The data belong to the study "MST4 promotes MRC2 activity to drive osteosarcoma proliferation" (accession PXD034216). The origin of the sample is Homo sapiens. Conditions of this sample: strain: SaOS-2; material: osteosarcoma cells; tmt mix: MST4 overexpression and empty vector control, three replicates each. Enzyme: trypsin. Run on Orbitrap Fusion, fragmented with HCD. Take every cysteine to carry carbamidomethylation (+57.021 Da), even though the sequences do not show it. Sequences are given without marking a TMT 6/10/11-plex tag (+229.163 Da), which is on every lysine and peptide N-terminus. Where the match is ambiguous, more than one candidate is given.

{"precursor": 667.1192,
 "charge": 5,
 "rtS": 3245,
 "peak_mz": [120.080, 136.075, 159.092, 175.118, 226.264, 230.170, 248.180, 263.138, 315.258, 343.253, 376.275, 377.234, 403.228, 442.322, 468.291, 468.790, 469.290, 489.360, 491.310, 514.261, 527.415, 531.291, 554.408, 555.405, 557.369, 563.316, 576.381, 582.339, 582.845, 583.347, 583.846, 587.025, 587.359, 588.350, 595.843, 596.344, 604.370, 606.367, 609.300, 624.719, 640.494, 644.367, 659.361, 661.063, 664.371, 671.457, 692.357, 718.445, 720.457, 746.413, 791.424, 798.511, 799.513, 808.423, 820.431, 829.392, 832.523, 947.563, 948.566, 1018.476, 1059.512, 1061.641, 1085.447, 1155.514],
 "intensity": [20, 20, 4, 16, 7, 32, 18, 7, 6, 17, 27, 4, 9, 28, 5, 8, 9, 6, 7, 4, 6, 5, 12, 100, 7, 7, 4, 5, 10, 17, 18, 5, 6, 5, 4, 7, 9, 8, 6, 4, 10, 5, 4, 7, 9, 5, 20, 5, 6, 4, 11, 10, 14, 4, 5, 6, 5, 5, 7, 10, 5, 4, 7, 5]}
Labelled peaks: 175.118 (y1 +R) | 403.228 (y3 +LD) | 531.291 (y4 +Q) | 644.367 (y5 +L) | 1018.476 (y9) | 377.234 (b1 +F) | 563.316 (b2 +W) | 692.357 (b3 +E) | 791.424 (b4 +V) | 829.392 (b12(2+)) | 514.261 (y4-NH3) | 664.371 (a3) | 120.080 (F immonium) | 136.075 (Y immonium) | 159.092 (W immonium) | 230.170 (whole tag)
Sequence: FWEVISDEHGIDPTGTYHGDSDLQLDR
Confidence in the match: fairly high, 90%
Modifications: only the fixed ones
Calculated monoisotopic mass: 3330.5632 Da
Share of listed intensity explained: 27%
Backbone bonds with an ion: 10 of 26
Protein's organism: Homo sapiens
Order not shown by the fragments: I5-D12, P13-H18, G19-D22, L25-D26